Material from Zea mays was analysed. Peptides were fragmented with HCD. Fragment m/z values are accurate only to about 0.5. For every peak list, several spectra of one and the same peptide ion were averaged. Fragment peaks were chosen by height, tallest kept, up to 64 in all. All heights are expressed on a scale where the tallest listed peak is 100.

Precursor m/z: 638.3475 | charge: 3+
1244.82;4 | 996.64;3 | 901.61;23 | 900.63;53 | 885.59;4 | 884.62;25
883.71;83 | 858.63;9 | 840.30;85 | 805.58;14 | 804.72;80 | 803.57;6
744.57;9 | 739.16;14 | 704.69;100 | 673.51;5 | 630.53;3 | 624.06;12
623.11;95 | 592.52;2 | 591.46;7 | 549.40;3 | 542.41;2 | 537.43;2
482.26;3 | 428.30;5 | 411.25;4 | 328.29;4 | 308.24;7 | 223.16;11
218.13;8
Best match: FSALSYGSSIPLVYRPR, very high, 99%
Calculated monoisotopic mass: 1912.0207 Da
Explained intensity: 84%
Bonds covered: 9 of 16
Fragment annotation: 218.13 -> b2-NH3, 411.25 -> y3-NH3, 428.30 -> y3, 591.46 -> y4, 592.52 -> y4 iso1, 623.11 -> y11++, 673.51 -> y5-NH3, 704.69 -> y12++, 739.16 -> y13-H2O++, 803.57 -> y6, 804.72 -> y14++, 840.30 -> y15++, 883.71 -> y16++, 900.63 -> y7, 901.61 -> y7 iso1, 996.64 -> y8-NH3, 1244.82 -> y11